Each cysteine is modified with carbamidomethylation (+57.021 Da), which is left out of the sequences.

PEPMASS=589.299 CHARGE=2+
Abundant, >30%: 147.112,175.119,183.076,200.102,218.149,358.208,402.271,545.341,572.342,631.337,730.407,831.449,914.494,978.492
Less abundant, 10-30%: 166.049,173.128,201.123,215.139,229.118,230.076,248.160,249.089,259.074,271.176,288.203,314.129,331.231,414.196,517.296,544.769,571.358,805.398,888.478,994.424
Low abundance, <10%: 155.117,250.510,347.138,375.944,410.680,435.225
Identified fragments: 147.112 y1 | 218.149 y2 | 331.231 y3 | 402.271 y4 | 517.296 y5 | 631.337 y6 | 730.407 y7 | 831.449 y8 | 978.492 y9 | 200.102 b2 | 347.138 b3 | 201.123 y2-NH3 | 914.494 y9-CH4SO | 544.769 y10-H2O++ | 183.076 b2-NH3 | 230.076 internal ND | 249.089 internal M[Oxidation]T | 414.196 internal NDAL
Top hit: AQM[Oxidation]TVNDALAK
Match confidence: very strong
Intensity explained: 63%
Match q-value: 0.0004
Protein: YicC family protein (B9G79_11030, A0A1Z3N9B0)
Position in protein: 76-86
Neutral mass: 1176.583 Da

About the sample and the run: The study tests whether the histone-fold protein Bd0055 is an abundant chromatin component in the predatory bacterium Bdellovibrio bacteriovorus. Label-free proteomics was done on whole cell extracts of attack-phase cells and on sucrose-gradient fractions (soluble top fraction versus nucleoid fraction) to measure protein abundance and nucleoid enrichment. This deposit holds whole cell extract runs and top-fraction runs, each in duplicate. Sample details: organism: Bdellovibrio bacteriovorus; material: cells; extract: whole cell extract; method: Q Exactive, HCD, 120 min gradient. The digestion used trypsin. Frag. method: HCD.